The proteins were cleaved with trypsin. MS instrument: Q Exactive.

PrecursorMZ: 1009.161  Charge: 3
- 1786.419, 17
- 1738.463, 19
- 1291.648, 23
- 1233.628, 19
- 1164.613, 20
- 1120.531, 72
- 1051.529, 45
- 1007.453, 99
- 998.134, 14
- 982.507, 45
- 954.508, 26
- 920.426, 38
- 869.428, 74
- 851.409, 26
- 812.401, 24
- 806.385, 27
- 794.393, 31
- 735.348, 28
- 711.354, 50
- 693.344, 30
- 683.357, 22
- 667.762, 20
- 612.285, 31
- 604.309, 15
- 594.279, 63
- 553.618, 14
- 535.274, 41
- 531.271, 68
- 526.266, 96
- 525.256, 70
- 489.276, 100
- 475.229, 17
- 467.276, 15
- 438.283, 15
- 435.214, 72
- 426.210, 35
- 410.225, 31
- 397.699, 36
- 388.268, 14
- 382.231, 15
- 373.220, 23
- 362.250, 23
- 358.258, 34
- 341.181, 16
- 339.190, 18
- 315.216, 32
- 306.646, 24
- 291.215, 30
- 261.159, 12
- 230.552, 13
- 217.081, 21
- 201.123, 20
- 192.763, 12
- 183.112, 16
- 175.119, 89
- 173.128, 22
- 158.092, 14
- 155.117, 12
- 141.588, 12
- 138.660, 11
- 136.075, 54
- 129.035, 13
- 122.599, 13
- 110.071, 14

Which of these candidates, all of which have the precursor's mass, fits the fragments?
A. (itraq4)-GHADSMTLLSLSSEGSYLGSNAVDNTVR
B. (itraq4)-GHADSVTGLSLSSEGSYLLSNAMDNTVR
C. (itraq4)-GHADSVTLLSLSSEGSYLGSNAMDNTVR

B: (itraq4)-GHADSVTGLSLSSEGSYLLSNAMDNTVR. Matched b and y ions stand at 8 for A, 20 for B and 14 for C.

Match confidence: almost certain, 99%
Assignments: 110.07 imm H; 136.08 imm Y; 158.09 y1-NH3; 173.13 int VT-CO; 175.12 y1; 183.11 int VT-H2O; 201.12 int VT; 217.08 int SE; 306.65 b5++; 339.19 b2; 382.23 a3; 397.70 b7-H2O++; 410.23 b3; 426.21 b8-H2O++; 435.21 b8++; 489.28 y4; 525.26 b4; 526.27 b10-H2O++; 535.27 b10++; 594.28 b5-H2O; 604.31 y5; 612.29 b5; 683.36 a6; 693.34 b6-H2O; 711.35 b6; 735.35 y6; 794.39 b7-H2O; 806.39 y7; 812.40 b7; 851.41 b8-H2O; 869.43 b8; 920.43 y8; 954.51 a9; 982.51 b9; 1007.45 y9; 1051.53 b10-H2O; 1120.53 y10; 1164.61 b11-H2O; 1233.63 y11